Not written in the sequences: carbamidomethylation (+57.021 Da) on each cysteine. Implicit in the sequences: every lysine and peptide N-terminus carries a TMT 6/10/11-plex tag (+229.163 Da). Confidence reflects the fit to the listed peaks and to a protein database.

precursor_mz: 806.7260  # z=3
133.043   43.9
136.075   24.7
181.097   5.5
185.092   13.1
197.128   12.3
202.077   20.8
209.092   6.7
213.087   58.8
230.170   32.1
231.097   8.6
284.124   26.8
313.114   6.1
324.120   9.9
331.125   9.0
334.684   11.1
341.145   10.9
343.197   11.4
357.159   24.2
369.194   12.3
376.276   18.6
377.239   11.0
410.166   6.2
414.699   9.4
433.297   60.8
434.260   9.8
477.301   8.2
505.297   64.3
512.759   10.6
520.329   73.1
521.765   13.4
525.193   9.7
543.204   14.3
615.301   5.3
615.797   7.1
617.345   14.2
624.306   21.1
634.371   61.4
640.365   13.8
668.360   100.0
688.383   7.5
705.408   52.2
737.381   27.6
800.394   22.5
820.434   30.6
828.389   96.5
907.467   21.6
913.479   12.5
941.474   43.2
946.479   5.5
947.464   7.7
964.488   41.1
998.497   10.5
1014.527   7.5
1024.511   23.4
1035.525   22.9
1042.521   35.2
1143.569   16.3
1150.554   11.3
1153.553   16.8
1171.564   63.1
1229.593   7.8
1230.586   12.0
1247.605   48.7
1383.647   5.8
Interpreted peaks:
y(1) 376.28
y(2) 433.30
y(3) 520.33
y(4) 634.37
y(5) 705.41
y(6) 820.43
y(7) 907.47
y(8) 964.49
y(9) 1035.53
y(10) 1150.55
y(11) 1247.61
y(11)++ 624.31
b(1) 377.24
b(2) 434.26
b(3) 505.30
b(4) 668.36
b(5) 828.39
b(6) 941.47
b(7) 1042.52
b(8) 1171.56
b(10) 1383.65
y(4)-NH3 617.35
y(5)-NH3 688.38
y(8)-H2O 946.48
y(8)-NH3 947.46
y(11)-H2O 1229.59
y(11)-NH3 1230.59
y(11)-H2O++ 615.30
y(11)-NH3++ 615.80
b(7)-H2O 1024.51
b(8)-H2O 1153.55
a(3) 477.30
a(4) 640.37
a(5) 800.39
a(6) 913.48
a(7) 1014.53
a(8) 1143.57
internal-PD-CO 185.09
internal-PD 213.09
internal-TE 231.10
internal-PDA 284.12
internal-DAGS 331.13
internal-PDAG 341.15
internal-PDAGSD 543.20
immonium C(cam) 133.04
immonium Y 136.08
cleaved tag 230.17
Sequence: FGAYCLTEPDAGSDANSGK
Match probability: 99%
Modified residues: only the fixed ones
Explained intensity: 86%
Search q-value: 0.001
Order not shown by the fragments: none

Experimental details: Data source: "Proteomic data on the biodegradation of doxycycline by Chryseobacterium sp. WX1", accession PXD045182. The sample was obtained from Chryseobacterium sp. P567. Conditions of this sample: strain: WX1; material: cells; time: 24 h; medium: doxycycline degradation medium. Digestion protease: trypsin. Recorded with HCD fragmentation (instrument: Orbitrap Exploris 480).